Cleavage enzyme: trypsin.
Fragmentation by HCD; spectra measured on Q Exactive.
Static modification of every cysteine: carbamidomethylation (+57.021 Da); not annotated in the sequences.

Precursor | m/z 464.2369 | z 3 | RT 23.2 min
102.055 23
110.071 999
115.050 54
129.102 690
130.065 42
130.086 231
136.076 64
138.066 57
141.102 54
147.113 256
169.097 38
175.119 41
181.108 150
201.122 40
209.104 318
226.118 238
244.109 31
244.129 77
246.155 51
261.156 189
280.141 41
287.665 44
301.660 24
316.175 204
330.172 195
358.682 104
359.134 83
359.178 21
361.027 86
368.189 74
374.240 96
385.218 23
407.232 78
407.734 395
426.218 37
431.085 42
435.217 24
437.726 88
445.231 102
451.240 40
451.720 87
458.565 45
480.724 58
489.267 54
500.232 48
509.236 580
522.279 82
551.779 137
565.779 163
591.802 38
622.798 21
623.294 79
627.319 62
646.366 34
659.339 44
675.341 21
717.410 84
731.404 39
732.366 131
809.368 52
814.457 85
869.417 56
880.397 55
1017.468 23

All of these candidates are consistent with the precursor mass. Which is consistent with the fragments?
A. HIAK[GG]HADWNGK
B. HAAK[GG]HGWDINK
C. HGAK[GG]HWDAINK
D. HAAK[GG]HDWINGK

Option B. b and y ions matched: 3 for A, 21 for B, 8 for C and 13 for D.

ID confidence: near certain, 99%
Fragment ions:
mz,ion
110.07,Imm-H
129.10,y1-H2O
130.09,y1-NH3
147.11,y1
181.11,a2
209.10,b2
244.11,int. GW
244.13,y2-NH3
261.16,y2
280.14,b3
330.17,b5^2
358.68,b6^2
359.13,int. GWD
374.24,y3
385.22,int. AAK[GG]
426.22,y7-H2O^2
435.22,y7^2
451.24,int. AK[GG]H
451.72,b7^2
458.57,prec-NH3^3
489.27,y4
500.23,b8-H2O^2
509.24,b8^2
522.28,b4
565.78,b9^2
591.80,y9^2
622.80,b10^2
627.32,y10^2
659.34,b5
675.34,y5
732.37,y6
869.42,y7
1017.47,b8